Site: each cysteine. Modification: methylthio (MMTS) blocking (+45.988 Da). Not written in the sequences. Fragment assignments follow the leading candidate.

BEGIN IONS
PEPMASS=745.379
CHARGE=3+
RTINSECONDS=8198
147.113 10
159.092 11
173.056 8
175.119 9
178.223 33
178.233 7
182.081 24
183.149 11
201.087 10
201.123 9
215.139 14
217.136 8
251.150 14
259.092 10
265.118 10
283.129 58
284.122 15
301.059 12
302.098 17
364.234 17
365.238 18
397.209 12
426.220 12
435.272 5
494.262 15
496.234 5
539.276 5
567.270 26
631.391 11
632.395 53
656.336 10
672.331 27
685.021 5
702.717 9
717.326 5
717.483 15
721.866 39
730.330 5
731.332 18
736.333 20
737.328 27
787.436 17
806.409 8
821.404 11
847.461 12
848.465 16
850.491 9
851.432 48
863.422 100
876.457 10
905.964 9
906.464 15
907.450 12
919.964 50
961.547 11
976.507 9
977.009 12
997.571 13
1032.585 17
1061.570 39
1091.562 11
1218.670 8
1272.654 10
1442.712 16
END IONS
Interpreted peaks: y1 +Y at 182.081; y2 +T at 283.129; b4 at 496.234; b5 +A at 567.270; b10 at 1091.562; b12++ +HD at 672.331; b13 +V at 1442.712; b13++ at 721.866; b16++ +PAD at 863.422; b17++ +L at 919.964; b18++ +L at 976.507; y2-H2O at 265.118; a2 at 217.136; a5 at 539.276; internal PAD at 284.122; internal PADL at 397.209; b18++ iso1 at 977.009
Sequence: MLNHAPSVQIHDVPADLLTY [0.90]
Elemental formula: C100H156N26O30S
Theoretical neutral mass: 2233.1201 Da
Bonds covered: 9 of 19
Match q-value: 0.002
From protein: Histone deacetylase 3 (Hdac3, O88895)
Observed mass: 2233.115 Da
Order taken from the database: M1-H4, P6-I10, H11-D12, P14-D16

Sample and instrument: The sample under study is from Mus musculus. The sample: strain: TSGFP trophoblast stem cell line; material: trophoblast stem cells; genotype: Tbl1x-3xFlag overexpression; treatment: PD0325901; dose: 3 µM; extract: anti-FLAG co-immunoprecipitation of nuclear extract, on-bead digest; method: Orbitrap Fusion Lumos. The peptides result from digestion with trypsin. Fragment ions were generated by HCD.